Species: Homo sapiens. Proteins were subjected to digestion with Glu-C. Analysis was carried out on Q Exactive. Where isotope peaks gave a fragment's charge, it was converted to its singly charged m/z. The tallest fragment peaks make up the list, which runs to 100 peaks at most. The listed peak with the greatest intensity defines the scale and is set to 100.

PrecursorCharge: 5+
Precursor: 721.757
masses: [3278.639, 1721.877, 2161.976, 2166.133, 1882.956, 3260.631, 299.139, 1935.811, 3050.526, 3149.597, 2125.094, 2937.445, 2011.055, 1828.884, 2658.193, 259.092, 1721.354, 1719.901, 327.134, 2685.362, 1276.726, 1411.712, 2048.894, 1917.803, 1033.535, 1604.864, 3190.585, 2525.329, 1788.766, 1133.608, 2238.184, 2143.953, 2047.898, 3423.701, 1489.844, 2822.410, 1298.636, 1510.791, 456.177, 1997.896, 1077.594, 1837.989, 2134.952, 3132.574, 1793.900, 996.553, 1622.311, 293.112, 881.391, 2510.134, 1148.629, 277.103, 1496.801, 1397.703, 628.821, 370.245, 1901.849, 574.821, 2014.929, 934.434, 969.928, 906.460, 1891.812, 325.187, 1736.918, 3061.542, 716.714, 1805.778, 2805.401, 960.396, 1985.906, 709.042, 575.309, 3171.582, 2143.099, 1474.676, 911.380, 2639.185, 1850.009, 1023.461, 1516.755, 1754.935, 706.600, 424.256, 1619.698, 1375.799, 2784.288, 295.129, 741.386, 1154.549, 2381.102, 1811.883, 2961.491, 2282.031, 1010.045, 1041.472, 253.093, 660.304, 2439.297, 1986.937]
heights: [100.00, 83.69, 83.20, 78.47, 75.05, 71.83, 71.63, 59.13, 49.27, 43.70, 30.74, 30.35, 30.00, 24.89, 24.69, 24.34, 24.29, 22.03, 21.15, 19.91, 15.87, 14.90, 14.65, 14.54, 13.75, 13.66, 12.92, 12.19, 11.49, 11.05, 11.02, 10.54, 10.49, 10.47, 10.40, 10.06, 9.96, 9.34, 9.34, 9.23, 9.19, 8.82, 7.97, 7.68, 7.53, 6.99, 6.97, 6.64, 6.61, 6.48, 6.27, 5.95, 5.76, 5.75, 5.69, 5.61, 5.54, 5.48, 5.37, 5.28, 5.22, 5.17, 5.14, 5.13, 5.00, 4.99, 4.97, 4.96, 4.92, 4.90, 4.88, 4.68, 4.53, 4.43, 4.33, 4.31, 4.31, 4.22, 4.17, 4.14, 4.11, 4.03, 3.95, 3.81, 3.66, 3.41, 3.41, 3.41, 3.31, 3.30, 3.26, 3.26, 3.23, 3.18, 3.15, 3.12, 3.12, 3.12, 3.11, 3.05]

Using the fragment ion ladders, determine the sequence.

Since the precursor at m/z 721.757 has charge 5+, its neutral mass is 3603.749 Da.

y-ion ladder, read starting at the C-terminus, from H2O plus a proton (19.018):
y ion 1077.594: +1058.576 = residues left unassigned
y ion 1148.629: +71.035 = A
y ion 1276.726: +128.097 = K
y ion 1375.799: +99.073 = V
y ion 1489.844: +114.045 = N
y ion 1604.864: +115.020 = D
y ion 1719.901: +115.037 = D
y ion 1882.956: +163.055 = Y
y ion 2011.055: +128.099 = K
y ion 2125.094: +114.039 = N
y ion 2238.184: +113.090 = L/I
y ion 2525.329: +287.145 = a gap (could be M + R, or T + W, in either order)
y ion 2685.362: +160.033 = C(+57.02)
y ion 2822.410: +137.048 = H
y ion 2937.445: +115.035 = D
y ion 3050.526: +113.081 = L/I
y ion 3149.597: +99.071 = V
y ion 3278.639: +129.042 = E
From the final y ion to the full peptide (MH+): 326.12 = perhaps Y + Y

Here is the b series, read from the N-terminus and starting from a proton (1.007):
b2 327.134: +326.127 = perhaps Y + Y
b3 456.177: +129.043 = E

Putting the steps together: <326.127>EVLDHC[+57.0215]<287.145>LNKYDDNVKA<1058.576>. This is not a full sequence. L stands for leucine or isoleucine, which have the same mass.

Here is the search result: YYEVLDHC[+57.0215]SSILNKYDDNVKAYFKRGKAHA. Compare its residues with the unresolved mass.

Gap 326.127 -> YY (326.127)
Gap 287.145 -> SSI (287.148)
Gap 1058.576 -> YFKRGKAHA (1058.577)
Calculated mass 3603.757 Da; observed 3603.749 Da.

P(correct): 99%
Matched peaks:
mz,ion
253.09,internal DH
293.11,internal YE
299.14,a(2)
327.13,b(2)
456.18,b(3)
574.82,y(10)++
709.04,y(18)+++
934.43,b(15)-H2O++
1077.59,y(9)
1148.63,y(10)
1276.73,y(11)
1375.80,y(12)
1411.71,y(24)++
1489.84,y(13)
1516.76,y(26)-H2O++
1604.86,y(14)
1719.90,y(15)
1721.35,y(29)++
1882.96,y(16)
2011.06,y(17)
2125.09,y(18)
2238.18,y(19)
2525.33,y(22)
2685.36,y(23)
2805.40,y(24)-NH3
2822.41,y(24)
2937.45,y(25)
3050.53,y(26)
3132.57,y(27)-NH3
3149.60,y(27)
3260.63,y(28)-H2O
3278.64,y(28)
3423.70,y(29)-H2O